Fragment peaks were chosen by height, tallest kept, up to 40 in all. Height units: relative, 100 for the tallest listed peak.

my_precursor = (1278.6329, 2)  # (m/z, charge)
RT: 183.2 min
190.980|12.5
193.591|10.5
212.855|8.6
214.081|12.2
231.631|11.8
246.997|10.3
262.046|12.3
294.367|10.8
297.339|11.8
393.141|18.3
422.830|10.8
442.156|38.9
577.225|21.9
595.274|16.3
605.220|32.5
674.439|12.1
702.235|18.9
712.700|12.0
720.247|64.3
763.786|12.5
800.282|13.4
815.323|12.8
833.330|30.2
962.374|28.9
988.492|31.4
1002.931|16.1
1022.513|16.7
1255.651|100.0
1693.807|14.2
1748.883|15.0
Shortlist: {"(pyro)-QSEGGYDLELLLPGLPDDSVQLSK": 0.90}
Modifications: cyclisation to pyroglutamate on the N-terminus
Elemental formula: C113H178N26O41
Theoretical neutral mass: 2555.2643 Da
Share of listed intensity explained: 65%
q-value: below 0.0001
Taxon: Chlorobaculum tepidum
Measured neutral mass: 2555.251 Da
Residues the ladder does not order: Q1-G5, P13-L15, P16-K24
Labelled peaks:
393.141: int(GGYD)
442.156: b5
577.225: a6
595.274: int(PGLPDD)
605.220: b6
702.235: b7-H2O
720.247: b7
815.323: b8-H2O
833.330: b8
962.374: b9
988.492: y9
1255.651: y12

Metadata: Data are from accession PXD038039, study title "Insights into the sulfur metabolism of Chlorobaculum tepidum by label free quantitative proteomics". The sample originates from Chlorobaculum tepidum TLS. Experimental condition: material: whole cell lysate; time: 20 hours post incubation. The protein sample was treated with trypsin for digestion. The spectra were recorded with HCD fragmentation.